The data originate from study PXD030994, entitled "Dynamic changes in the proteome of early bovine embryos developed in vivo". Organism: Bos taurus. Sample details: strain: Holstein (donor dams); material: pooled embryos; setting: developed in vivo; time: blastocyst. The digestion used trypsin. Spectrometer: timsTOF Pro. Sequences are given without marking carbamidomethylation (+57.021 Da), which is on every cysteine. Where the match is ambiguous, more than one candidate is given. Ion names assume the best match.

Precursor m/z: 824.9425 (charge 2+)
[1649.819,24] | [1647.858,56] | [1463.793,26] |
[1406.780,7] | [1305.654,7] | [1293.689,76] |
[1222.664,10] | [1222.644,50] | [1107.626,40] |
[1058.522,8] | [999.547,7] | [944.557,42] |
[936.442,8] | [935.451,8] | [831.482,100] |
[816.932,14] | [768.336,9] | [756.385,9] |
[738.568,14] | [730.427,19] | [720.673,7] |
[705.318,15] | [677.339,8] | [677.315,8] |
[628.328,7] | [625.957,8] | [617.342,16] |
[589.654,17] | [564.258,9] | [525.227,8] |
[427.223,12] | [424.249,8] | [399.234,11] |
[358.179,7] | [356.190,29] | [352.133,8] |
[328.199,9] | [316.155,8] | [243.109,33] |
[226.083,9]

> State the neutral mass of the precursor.
By the relation M = (m/z − 1.00728) × 2, M is 1647.870 Da.

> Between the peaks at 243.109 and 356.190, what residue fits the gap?
With a residue mass of 113.084, leucine or isoleucine (L/I) matches the gap of 113.081.

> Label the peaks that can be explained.
831.482 y7, 1293.689 y11, 944.557 y8, 1107.626 y9, 243.109 b3, 356.190 b4, 1463.793 y13, 730.427 y6, 617.342 y5, 705.318 b7, 427.223 b5, 399.234 a5, 1222.664 y10, 226.083 b3-NH3, 328.199 a4, 525.227 b6-NH3, 1406.780 y12

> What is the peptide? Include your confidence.
NAGIADYLTIEELVK
Posterior probability: 99%